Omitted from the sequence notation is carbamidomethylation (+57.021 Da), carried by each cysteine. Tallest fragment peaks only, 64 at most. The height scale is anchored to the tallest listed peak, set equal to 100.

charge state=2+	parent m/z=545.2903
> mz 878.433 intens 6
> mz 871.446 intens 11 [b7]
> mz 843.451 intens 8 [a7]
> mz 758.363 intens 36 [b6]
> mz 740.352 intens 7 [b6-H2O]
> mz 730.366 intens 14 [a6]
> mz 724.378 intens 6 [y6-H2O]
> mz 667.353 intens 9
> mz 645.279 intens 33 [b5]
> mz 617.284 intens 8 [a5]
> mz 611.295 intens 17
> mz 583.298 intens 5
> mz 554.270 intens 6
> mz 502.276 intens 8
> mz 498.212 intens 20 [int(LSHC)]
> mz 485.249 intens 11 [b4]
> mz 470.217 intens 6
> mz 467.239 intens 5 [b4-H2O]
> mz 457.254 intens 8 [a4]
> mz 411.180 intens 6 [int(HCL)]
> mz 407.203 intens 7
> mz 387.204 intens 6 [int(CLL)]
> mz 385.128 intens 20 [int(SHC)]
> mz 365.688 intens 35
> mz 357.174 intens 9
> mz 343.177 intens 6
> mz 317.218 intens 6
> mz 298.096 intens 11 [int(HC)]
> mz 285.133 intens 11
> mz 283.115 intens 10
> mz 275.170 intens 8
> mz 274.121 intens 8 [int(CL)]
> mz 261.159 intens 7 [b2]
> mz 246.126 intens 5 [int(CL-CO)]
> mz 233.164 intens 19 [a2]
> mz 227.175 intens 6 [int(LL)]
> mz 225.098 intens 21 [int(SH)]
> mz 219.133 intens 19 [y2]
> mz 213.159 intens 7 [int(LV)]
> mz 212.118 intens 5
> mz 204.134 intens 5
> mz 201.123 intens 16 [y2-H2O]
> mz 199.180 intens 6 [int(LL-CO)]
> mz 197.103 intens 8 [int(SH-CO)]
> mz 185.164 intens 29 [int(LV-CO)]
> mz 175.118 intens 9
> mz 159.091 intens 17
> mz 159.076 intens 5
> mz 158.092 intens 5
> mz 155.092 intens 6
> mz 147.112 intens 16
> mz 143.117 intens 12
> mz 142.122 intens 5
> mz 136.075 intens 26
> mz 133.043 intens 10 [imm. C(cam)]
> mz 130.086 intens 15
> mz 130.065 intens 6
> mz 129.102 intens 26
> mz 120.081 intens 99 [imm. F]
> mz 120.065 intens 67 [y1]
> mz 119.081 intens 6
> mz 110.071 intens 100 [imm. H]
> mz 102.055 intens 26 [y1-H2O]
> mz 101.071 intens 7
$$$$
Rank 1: FLSHCLLVT (99%)
Precursor mass error: -2.6 ppm; Explained intensity: 68%; Measured neutral mass: 1088.566 Da; Termini: one end was not made by the enzyme

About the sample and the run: Species: Rattus norvegicus. Sample conditions: method: nanoLC-MS/MS, data-dependent acquisition, label-free. The protein sample was treated with trypsin for digestion.